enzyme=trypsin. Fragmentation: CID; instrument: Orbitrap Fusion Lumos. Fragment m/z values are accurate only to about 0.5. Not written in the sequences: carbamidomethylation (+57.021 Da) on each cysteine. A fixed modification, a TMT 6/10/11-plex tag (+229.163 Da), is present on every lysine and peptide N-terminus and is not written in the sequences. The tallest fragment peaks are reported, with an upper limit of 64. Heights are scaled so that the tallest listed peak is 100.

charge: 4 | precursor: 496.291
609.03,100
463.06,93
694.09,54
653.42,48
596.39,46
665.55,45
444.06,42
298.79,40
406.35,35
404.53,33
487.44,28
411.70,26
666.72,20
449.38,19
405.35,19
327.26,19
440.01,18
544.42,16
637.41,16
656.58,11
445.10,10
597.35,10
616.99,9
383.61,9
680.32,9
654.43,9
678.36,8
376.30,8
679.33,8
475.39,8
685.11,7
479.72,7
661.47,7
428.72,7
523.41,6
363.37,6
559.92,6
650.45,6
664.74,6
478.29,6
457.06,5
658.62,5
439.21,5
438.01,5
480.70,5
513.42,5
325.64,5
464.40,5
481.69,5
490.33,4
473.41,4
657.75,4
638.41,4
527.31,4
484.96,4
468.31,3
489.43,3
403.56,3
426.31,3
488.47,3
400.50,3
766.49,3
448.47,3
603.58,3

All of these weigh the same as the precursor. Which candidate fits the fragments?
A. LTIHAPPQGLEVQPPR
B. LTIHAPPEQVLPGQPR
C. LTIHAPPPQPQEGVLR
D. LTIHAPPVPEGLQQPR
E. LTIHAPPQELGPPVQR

Option E, LTIHAPPQELGPPVQR. Tally of matched b and y ions: 11 for A, 11 for B, 6 for C, 8 for D and 14 for E.

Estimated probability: 0.98
Assignments: y5^2 = 298.79; y6^2 = 327.26; y7^2 or b5^2 = 383.61; b2 = 444.06; b2+i = 445.10; b8^2 = 544.42; y5 = 596.39; y5+i = 597.35; b9^2 = 609.03; y6 = 653.42; y6+i = 654.43; b10-H2O^2 = 656.58; b10^2 = 665.55; b11^2 = 694.09; y7 = 766.49